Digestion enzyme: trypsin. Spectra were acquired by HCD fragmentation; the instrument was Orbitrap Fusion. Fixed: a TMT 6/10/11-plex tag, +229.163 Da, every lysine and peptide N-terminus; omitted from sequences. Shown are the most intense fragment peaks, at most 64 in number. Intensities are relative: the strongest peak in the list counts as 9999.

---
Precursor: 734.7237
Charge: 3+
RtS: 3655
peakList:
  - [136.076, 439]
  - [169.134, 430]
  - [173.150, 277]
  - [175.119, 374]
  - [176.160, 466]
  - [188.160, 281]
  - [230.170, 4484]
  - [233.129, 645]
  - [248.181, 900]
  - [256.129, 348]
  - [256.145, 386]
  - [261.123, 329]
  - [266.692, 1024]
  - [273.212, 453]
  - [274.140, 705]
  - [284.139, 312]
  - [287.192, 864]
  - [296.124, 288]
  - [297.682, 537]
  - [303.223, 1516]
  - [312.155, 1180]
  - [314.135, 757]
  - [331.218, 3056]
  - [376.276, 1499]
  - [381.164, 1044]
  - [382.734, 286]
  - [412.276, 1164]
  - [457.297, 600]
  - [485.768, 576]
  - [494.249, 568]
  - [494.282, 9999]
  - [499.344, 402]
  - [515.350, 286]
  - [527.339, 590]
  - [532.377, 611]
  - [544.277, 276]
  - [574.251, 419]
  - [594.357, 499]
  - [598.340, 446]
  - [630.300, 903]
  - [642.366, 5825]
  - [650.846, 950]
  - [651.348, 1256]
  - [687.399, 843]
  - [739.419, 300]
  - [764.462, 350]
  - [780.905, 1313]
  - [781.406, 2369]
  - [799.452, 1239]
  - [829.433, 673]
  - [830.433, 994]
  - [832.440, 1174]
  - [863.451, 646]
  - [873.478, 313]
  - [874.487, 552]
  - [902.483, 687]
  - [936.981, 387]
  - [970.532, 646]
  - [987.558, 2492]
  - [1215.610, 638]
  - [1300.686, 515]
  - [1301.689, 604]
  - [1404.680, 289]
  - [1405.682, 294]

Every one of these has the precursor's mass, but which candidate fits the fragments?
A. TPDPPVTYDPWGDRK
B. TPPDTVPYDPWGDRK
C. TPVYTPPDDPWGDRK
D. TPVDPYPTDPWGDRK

Candidate D. Ion matches (b and y): 8 for A, 7 for B, 8 for C and 14 for D.

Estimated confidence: 99%
Annotation: 136.076 is immonium Y | 230.170 is intact tag | 233.129 is int(PY-CO) | 256.145 is int(PW-CO) | 261.123 is int(PY) | 266.692 is y2(2+) | 284.139 is int(PW) | 296.124 is int(PTD-H2O) | 303.223 is a1 | 312.155 is int(PVD) | 314.135 is int(PTD) | 331.218 is b1 | 376.276 is y1 | 485.768 is y6-NH3(2+) | 494.282 is y6(2+) | 499.344 is a3 | 515.350 is y2-NH3 | 527.339 is b3 | 532.377 is y2 | 574.251 is int(PYPTD) | 642.366 is b4 | 650.846 is y9(2+) | 651.348 is y9(2+) iso1 | 687.399 is y4-NH3 | 739.419 is b5 | 780.905 is y11(2+) | 781.406 is y11(2+) iso1 | 873.478 is y5-NH3 | 874.487 is a6 | 902.483 is b6 | 970.532 is y6-NH3 | 987.558 is y6 | 1215.610 is b9 | 1300.686 is y9 | 1301.689 is y9 iso1